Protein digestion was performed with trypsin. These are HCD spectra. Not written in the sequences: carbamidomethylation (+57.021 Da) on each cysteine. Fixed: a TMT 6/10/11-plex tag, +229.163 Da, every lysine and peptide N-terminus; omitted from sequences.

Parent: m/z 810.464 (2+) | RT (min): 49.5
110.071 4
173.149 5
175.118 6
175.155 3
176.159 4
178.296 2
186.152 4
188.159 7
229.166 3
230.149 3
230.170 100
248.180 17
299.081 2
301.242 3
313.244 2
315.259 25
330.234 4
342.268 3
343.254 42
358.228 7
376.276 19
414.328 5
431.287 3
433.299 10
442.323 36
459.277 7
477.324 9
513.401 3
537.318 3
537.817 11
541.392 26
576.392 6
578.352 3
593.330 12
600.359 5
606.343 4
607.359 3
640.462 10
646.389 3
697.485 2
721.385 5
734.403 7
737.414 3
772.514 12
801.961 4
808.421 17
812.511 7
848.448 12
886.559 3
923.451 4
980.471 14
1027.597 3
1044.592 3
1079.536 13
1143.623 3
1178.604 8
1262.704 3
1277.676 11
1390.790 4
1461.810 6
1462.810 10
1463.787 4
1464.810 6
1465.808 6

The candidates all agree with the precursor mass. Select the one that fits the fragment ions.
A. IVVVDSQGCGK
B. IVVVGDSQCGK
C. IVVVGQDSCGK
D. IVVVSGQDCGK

It is B, IVVVGDSQCGK. How many b and y ions does each candidate match? 12 for A, 17 for B, 14 for C and 12 for D.

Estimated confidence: almost certain, 99%
What each peak is: 376.276 = y1, 433.299 = y2, 593.330 = y3, 721.385 = y4, 808.421 = y5, 923.451 = y6, 980.471 = y7, 1079.536 = y8, 1178.604 = y9, 1277.676 = y10, 343.254 = b1, 442.323 = b2, 541.392 = b3, 640.462 = b4, 697.485 = b5, 812.511 = b6, 1027.597 = b8, 315.259 = a1, 414.328 = a2, 513.401 = a3, 801.961 = parent-NH3++, 230.170 = intact tag